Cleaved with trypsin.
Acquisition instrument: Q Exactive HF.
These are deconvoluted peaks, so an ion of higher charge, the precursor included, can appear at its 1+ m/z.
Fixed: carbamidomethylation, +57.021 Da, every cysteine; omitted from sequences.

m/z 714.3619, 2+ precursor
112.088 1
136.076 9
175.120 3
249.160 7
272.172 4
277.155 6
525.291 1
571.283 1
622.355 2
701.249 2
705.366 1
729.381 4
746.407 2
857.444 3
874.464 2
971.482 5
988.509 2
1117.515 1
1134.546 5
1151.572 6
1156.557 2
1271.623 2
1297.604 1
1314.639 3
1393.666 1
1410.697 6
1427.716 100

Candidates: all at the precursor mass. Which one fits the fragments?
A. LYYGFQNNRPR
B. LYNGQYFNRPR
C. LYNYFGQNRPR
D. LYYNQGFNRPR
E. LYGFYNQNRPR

Candidate D. Matches (b and y ions) = 7 for A, 6 for B, 7 for C, 9 for D and 6 for E.

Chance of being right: 99%
Labelled peaks: 112.088 R-NH3 immonium, 136.076 Y immonium, 175.120 y1, 249.160 a2, 272.172 y2, 277.155 b2, 525.291 y4-NH3, 729.381 y6-NH3, 746.407 y6, 857.444 y7-NH3, 874.464 y7, 971.482 y8-NH3, 988.509 y8, 1134.546 y9-NH3, 1151.572 y9, 1156.557 b9, 1297.604 y10-NH3, 1314.639 y10, 1427.716 p